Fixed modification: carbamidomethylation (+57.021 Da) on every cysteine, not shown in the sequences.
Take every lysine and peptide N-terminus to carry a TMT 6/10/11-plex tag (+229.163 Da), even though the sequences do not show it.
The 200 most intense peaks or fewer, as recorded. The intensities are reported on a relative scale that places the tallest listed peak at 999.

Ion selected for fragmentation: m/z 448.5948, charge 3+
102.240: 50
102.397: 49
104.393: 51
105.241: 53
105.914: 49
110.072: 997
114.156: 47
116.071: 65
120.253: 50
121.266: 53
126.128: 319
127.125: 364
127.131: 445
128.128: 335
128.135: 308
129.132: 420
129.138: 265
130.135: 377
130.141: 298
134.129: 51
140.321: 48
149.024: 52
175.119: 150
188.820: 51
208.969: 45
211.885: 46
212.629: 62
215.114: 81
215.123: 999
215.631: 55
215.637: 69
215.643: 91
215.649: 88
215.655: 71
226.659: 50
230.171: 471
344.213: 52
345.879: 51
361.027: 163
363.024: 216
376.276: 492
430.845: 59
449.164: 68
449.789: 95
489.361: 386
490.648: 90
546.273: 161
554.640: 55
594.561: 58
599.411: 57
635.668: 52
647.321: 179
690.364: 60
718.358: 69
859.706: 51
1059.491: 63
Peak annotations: imm. H (110.07), y1 (376.28), cleaved tag (230.17), reporter ion (127.13), reporter ion (129.13), y2 (489.36), reporter ion (130.14), reporter ion (127.13), reporter ion (128.13), reporter ion (126.13), reporter ion (128.14), reporter ion (130.14), reporter ion (129.14), b4 (647.32), b3 (546.27), b5 (718.36), a5 (690.36), b1 (344.21)
Sequences that fit:
#1 NSDTAHIK | 99%
PTMs: only the fixed ones
Theoretical neutral mass: 1342.7611 Da
Intensity explained: 63%
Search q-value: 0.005
Protein's organism: Homo sapiens
Residues whose order the peaks leave open: S2-D3

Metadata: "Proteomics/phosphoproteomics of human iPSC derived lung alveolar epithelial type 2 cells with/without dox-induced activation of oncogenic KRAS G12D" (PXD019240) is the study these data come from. Species: Homo sapiens. Sample conditions: strain: iPSC line with NKX2-1 GFP and SFTPC tdTomato reporters; material: iPSC-derived alveolar epithelial type 2 cells; genotype: doxycycline-inducible KRAS G12D in AAVS1; extract: whole proteome; tmt mix: doxycycline vs vehicle. Digestion was done with trypsin. Instrument of acquisition: Q Exactive HF-X. Peaks come from MaxQuant's processed lists, in which most multiply charged fragments are given as 1+.